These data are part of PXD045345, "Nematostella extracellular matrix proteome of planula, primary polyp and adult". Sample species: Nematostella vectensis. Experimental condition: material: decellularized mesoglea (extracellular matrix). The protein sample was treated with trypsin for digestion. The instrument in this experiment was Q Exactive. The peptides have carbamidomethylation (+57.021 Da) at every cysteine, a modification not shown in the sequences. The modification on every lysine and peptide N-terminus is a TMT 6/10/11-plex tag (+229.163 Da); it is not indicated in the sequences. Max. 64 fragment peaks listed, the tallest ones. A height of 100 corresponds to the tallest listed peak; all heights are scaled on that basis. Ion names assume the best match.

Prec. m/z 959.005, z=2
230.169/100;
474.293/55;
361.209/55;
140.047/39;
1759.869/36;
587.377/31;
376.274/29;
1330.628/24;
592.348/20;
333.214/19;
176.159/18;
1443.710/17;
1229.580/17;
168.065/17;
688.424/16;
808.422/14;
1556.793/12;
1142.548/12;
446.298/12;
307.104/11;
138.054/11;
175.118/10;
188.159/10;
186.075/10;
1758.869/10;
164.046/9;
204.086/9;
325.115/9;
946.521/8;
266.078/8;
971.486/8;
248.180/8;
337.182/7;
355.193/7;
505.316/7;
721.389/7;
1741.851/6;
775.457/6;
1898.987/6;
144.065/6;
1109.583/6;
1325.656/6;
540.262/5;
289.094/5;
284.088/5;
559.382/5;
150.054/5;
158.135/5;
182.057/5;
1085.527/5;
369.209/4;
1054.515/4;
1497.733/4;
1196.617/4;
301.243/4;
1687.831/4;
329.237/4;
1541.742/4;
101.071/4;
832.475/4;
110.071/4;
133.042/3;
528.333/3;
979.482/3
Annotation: 230.169: cleaved tag | 333.214: a(1) | 361.209: b(1) | 376.274: y(1) | 446.298: a(2) | 474.293: b(2) | 505.316: y(2) | 559.382: a(3) | 587.377: b(3) | 592.348: y(3) | 688.424: b(4) | 721.389: y(4) | 775.457: b(5) | 808.422: y(5) | 832.475: b(6) | 946.521: b(7) | 971.486: y(6) | 1085.527: y(7) | 1109.583: b(8) | 1142.548: y(8) | 1196.617: b(9) | 1229.580: y(9) | 1325.656: b(10) | 1330.628: y(10) | 1443.710: y(11) | 1541.742: b(12) | 1556.793: y(12)
Best candidate: MIITSGNYSESEK [99%]
Modifications: only the fixed ones
Backbone bonds with an ion: 12 of 12
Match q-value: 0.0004